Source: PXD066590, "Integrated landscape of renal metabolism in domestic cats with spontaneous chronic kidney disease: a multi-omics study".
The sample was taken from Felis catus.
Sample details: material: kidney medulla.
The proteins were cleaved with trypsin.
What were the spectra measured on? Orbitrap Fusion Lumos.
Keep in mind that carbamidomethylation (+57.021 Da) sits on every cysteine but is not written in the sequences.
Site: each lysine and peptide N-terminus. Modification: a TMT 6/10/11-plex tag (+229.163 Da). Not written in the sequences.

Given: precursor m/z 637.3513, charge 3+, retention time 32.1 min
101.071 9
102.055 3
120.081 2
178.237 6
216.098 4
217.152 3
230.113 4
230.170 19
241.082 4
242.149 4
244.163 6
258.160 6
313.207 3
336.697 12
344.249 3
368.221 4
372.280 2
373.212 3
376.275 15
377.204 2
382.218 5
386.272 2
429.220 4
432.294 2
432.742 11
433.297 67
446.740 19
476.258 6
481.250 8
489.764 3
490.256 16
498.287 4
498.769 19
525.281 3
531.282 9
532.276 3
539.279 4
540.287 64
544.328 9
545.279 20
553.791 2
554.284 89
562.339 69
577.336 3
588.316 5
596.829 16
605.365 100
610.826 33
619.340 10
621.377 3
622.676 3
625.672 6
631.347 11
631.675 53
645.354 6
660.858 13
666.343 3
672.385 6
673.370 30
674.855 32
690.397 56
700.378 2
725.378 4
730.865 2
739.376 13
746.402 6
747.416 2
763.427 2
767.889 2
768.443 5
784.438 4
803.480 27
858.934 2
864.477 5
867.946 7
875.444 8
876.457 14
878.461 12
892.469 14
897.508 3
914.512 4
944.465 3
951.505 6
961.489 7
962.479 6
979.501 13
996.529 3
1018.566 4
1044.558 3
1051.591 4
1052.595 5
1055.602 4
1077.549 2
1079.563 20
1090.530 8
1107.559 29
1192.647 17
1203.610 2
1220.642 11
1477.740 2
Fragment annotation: {"imm Q": 101.071, "imm E": 102.055, "imm F": 120.081, "int. SQ": 216.098, "y2^2": 217.152, "intact tag": 230.170, "int. QL": 242.149, "b2^2": 258.160, "y4-H2O^2": 336.697, "b4-H2O^2": 373.212, "y1": 376.275, "b4^2": 382.218, "b1": 386.272, "y2": 433.297, "b5^2": 446.740, "b6-H2O^2": 481.250, "b6^2": 490.256, "b2-NH3": 498.287, "y3-H2O": 544.328, "b7-H2O^2": 545.279, "b7^2": 554.284, "y3": 562.339, "b8^2": 610.826, "parent-H2O^3": 631.347, "parent-NH3^3": 631.675, "b3-NH3": 645.354, "b9-NH3^2": 666.343, "y4-H2O": 672.385, "y4-NH3": 673.370, "b9^2": 674.855, "y4": 690.397, "b10-NH3^2": 730.865, "b10^2": 739.376, "b4-NH3": 746.402, "b4": 763.427, "b11^2": 767.889, "y5": 803.480, "a5": 864.477, "b5-NH3": 875.444, "b5": 892.469, "y6-NH3": 914.512, "a6": 951.505, "b6-H2O": 961.489, "b6-NH3": 962.479, "b6": 979.501, "y7": 1018.566, "a7": 1079.563, "b7-NH3": 1090.530, "b7": 1107.559, "a8": 1192.647, "b8-NH3": 1203.610, "b8": 1220.642, "b10": 1477.740}
First choice: REFTESQLQEGK - 0.99
Chemical formula: C77[13C]8H138N20[15N]2O27 | Calculated mass: 1909.0311 Da | Precursor error: +0.5 ppm | From protein: Transgelin (TAGLN, A0ABI8ADB1) | Protein positions: 190-201 | Neutral mass: 1909.032 Da